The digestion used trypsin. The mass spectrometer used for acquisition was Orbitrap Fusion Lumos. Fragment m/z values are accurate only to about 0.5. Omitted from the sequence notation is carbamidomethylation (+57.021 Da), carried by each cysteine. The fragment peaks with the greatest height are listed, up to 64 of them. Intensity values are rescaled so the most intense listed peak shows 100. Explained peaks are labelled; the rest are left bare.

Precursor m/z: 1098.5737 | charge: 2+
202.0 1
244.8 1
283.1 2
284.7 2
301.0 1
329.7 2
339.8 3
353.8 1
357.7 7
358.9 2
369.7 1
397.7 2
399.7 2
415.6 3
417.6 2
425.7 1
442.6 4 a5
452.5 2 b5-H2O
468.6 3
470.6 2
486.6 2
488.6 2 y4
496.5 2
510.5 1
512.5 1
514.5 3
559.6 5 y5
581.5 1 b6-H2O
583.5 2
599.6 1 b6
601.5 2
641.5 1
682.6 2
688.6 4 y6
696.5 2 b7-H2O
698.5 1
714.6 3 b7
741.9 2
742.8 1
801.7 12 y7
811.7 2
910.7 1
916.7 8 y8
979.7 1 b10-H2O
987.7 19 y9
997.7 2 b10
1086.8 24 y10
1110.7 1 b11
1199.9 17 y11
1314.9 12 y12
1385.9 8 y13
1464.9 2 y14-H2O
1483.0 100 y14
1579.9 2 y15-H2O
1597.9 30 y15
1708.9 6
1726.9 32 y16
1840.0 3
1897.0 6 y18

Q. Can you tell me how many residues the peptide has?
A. 21 residues in total.

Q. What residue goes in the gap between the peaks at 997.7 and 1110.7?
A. The residue mass of leucine or isoleucine (L/I) is 113.1, which matches the gap of 113.0.

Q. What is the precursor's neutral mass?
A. Using (m/z − 1.00728) × 2, the mass is 2195.133 Da.

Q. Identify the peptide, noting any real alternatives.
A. LSVGIEDPADIVADLEAAIER - 99%

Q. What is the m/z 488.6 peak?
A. m/z 488.6 is due to y4, that is, the last 4 residues (AIER), charge 1+.

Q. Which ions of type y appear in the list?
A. y4, y5, y6, y7, y8, y9, y10, y11, y12, y13, y14, y15, y16 and y18.